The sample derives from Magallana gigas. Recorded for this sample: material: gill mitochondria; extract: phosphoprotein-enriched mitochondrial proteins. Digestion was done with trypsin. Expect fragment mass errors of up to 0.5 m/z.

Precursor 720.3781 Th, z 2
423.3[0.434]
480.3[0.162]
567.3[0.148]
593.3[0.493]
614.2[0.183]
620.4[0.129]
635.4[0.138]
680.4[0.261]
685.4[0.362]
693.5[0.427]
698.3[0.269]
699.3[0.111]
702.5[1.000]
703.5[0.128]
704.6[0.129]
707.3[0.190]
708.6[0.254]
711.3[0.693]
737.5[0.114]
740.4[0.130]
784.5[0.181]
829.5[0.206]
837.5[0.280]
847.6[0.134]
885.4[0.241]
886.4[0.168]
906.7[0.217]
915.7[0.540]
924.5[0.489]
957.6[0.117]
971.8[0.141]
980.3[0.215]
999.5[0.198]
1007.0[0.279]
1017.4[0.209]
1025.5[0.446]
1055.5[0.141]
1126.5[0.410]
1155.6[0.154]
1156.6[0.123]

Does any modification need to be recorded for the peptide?
No.

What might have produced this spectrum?
EALTTSLMGIFEK (confidence 99%)

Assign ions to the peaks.
* 711.3 = prec-H2O^2+
* 593.3 = y5
* 924.5 = y8
* 1025.5 = y9
* 423.3 = y3
* 1126.5 = y10
* 837.5 = y7
* 698.3 = b7-H2O
* 1017.4 = b10
* 829.5 = b8-H2O
* 999.5 = b10-H2O
* 707.3 = y6-NH3
* 847.6 = b8
* 620.4 = y11^2+
* 699.3 = b7-H2O 13C

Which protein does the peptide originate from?
Rab GDP dissociation inhibitor (CGI_10028701, K1S151), residues 124 to 136; it is shared, with other genes numbering 1.

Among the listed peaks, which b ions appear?
b8 and b10.